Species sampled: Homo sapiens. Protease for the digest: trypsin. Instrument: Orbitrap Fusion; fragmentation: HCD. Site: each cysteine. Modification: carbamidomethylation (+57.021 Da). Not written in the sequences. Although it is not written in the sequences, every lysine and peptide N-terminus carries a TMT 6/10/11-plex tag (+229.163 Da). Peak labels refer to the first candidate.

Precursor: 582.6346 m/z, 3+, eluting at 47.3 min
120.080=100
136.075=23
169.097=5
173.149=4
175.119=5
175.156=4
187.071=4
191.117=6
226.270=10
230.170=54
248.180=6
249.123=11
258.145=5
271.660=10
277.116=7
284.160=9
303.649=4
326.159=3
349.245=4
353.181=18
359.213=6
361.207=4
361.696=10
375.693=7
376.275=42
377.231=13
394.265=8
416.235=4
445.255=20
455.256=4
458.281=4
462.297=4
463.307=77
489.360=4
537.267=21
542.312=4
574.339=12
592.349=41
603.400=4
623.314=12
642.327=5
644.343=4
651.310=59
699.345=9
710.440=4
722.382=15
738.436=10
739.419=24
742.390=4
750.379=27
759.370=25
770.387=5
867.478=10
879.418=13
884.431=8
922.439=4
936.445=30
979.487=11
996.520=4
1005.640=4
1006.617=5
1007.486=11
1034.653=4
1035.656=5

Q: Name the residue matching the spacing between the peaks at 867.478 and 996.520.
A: The residue mass of glutamate (E) is 129.043, which matches the gap of 129.042.

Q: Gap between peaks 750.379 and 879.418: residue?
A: A difference of 129.039 is observed; it matches glutamate (E), residue mass 129.043.

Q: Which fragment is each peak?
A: y1 +K = 376.275, y2 +S = 463.307, y3 +E = 592.349, y4 +F = 739.419, y6 +GA = 867.478, y7 +E = 996.520, b2 +FC = 537.267, b3 +N = 651.310, b4 +V = 750.379, b5 +E = 879.418, b6 +G = 936.445, b7 +A = 1007.486, y3-18 = 574.339, y4-17 = 722.382, y4-18^2 = 361.207, y4-17^2 = 361.696, y7-17 = 979.487, a1 = 349.245, a3 = 623.314, int(EG) = 187.071, int(FE-28) = 249.123, int(FE) = 277.116, F immonium = 120.080, tag ion = 230.170

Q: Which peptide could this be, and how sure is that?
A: FCNVEGAFESK
Confidence: 0.99

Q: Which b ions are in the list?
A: b2, b3, b4, b5, b6 and b7.

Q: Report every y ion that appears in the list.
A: y1, y2, y3, y4, y6 and y7.

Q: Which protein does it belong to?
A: Isoform LCRMP-4 of Dihydropyrimidinase-related protein 3 (DPYSL3, Q14195-2), residues 38 to 48.

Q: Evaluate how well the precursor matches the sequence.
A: -2.3 ppm, based on a calculated m/z of 582.6359.